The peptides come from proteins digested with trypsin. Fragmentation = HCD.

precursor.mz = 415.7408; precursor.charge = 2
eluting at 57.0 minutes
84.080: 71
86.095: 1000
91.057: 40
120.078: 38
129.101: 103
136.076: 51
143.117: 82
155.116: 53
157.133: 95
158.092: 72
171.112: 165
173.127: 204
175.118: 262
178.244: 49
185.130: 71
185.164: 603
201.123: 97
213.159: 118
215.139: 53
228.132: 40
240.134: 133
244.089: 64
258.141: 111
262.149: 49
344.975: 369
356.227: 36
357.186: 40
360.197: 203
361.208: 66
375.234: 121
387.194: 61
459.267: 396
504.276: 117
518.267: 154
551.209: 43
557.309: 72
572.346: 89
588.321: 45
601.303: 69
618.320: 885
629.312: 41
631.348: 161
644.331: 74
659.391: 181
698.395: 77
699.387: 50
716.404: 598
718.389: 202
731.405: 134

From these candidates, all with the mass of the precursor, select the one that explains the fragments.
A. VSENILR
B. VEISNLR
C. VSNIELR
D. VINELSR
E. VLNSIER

Select D (VINELSR).

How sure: 99%
Fragment assignments: 86.10 imm L/I | 618.32 y5 | 185.16 a2 | 175.12 y1 | 173.13 internal-LS-CO | 731.41 y6 | 375.23 y3 | 213.16 b2 | 504.28 y4 | 201.12 internal-LS | 158.09 y1-NH3 | 262.15 y2 | 228.13 internal-IN